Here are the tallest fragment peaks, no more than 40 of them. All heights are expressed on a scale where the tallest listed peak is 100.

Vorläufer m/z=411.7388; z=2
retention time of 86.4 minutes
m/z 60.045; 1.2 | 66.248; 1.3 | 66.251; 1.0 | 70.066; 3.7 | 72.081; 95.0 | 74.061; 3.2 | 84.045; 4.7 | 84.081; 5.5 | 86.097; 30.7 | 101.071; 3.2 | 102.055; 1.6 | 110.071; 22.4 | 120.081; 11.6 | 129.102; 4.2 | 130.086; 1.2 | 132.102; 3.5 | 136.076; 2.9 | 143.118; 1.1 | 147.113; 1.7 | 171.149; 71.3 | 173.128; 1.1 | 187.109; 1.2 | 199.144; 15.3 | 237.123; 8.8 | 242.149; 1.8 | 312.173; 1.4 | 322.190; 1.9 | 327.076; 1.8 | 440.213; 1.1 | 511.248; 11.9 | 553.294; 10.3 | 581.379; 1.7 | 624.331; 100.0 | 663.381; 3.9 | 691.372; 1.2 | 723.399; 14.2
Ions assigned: 60.045 = immonium S; 72.081 = immonium V; 84.081 = immonium K-NH3; 86.097 = immonium L/I; 129.102 = y1-H2O; 130.086 = y1-NH3; 136.076 = immonium Y; 147.113 = y1; 171.149 = a2; 199.144 = b2; 624.331 = y5; 723.399 = y6
Peptide: VVNSYLK
Estimated probability: 0.75
Lower-ranked matches: none in contention
Precursor neutral mass: 821.463 Da

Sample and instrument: The protease used was trypsin. Acquisition was done on Q Exactive Plus.